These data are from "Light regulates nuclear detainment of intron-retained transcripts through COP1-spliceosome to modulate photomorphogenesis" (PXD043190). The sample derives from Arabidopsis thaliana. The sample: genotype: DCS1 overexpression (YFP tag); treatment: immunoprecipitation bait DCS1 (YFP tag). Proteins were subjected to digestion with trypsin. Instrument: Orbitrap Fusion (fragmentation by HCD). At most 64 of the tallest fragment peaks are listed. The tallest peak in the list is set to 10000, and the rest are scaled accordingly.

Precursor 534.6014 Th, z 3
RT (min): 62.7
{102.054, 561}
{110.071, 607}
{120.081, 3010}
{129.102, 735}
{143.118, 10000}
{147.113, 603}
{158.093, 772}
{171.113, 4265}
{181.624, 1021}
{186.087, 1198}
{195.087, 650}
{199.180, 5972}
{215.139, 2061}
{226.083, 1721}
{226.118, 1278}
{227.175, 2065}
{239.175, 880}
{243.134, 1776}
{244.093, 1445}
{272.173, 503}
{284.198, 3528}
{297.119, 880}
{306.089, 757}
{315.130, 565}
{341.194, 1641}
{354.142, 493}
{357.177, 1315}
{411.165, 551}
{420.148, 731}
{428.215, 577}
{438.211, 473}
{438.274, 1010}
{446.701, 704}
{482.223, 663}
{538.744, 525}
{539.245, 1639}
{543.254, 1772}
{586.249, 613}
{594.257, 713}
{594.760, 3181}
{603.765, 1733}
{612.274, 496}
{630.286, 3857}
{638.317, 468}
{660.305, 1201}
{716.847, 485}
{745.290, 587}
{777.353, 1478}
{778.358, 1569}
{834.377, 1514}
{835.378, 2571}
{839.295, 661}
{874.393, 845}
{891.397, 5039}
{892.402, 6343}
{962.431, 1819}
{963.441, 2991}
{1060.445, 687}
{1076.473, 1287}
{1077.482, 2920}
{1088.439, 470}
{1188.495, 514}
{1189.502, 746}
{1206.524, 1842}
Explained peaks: [(102.05, "imm. E"), (110.07, "imm. H"), (120.08, "imm. F"), (129.10, "y1-H2O"), (143.12, "a2"), (147.11, "y1"), (158.09, "internal NA-CO"), (171.11, "b2"), (186.09, "internal NA"), (195.09, "internal GH"), (199.18, "internal LL-CO"), (215.14, "internal IE-CO"), (226.08, "internal EN-H2O"), (227.18, "internal LL"), (243.13, "internal IE"), (244.09, "internal EN"), (284.20, "b3"), (297.12, "internal ENA-H2O"), (315.13, "internal ENA"), (341.19, "y3"), (357.18, "internal IEN"), (428.22, "internal IENA"), (438.21, "y4-H2O"), (538.74, "y11(2+)"), (543.25, "y5"), (594.26, "y12-H2O(2+)"), (612.27, "y6-H2O"), (630.29, "y6"), (777.35, "y7"), (834.38, "y8"), (891.40, "y9"), (962.43, "y10"), (1076.47, "y11"), (1188.50, "y12-NH3"), (1189.50, "y12-NH3 M+1")]
Suggested sequence: GLLIENAGGFSSDGHK
Est. probability: 99%
Modifications: none
Molecular formula: C69H108N20O24
Explained intensity: 63%
Backbone bonds with an ion: 11 of 15
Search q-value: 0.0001
Stretches of unproven order: G1-L2, I4-E5, S12-D13, G14-H15